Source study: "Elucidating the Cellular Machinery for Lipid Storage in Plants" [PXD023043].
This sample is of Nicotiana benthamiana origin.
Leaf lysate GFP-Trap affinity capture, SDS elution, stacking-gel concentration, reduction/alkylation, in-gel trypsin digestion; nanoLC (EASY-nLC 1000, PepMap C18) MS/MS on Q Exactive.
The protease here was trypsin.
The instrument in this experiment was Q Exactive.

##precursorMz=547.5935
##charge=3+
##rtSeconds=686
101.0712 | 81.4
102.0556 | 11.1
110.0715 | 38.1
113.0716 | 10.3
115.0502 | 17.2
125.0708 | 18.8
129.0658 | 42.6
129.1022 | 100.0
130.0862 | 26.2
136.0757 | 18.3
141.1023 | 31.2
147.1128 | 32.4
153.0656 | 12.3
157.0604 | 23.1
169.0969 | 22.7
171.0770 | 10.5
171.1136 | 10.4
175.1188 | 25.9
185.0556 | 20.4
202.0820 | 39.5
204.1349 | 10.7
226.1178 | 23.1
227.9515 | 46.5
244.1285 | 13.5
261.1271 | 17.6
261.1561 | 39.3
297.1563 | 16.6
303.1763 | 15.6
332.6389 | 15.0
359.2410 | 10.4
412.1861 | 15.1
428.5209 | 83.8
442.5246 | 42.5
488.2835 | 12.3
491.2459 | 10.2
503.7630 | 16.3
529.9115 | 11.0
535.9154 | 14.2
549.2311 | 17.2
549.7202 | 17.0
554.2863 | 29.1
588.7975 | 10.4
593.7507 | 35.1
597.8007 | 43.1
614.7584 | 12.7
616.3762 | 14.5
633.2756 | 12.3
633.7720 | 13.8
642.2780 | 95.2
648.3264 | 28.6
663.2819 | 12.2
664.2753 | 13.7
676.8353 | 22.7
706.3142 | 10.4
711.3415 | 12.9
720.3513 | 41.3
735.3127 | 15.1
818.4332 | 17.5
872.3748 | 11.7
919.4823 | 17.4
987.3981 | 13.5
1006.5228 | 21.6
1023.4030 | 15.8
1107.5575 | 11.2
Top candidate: SNSGTSTSTSDKEAIR
Confidence: 0.99
Modifications: none
Chemical formula: C63H109N21O30
Calculated monoisotopic mass: 1639.7649 Da
Precursor mass error: -3.8 ppm
Share of listed intensity explained: 26%
Order not shown by the fragments: S1-N2, S10-D11, A14-I15
Labelled peaks: 102.0556 is imm E; 175.1188 is y1; 185.0556 is b2-NH3; 202.0820 is b2; 359.2410 is y3; 488.2835 is y4; 503.7630 is y9++; 554.2863 is y10++; 588.7975 is y11-H2O++; 597.8007 is y11++; 616.3762 is y5; 648.3264 is y12++; 676.8353 is y13++; 711.3415 is y14-H2O++; 720.3513 is y14++; 818.4332 is y7; 919.4823 is y8; 1006.5228 is y9; 1107.5575 is y10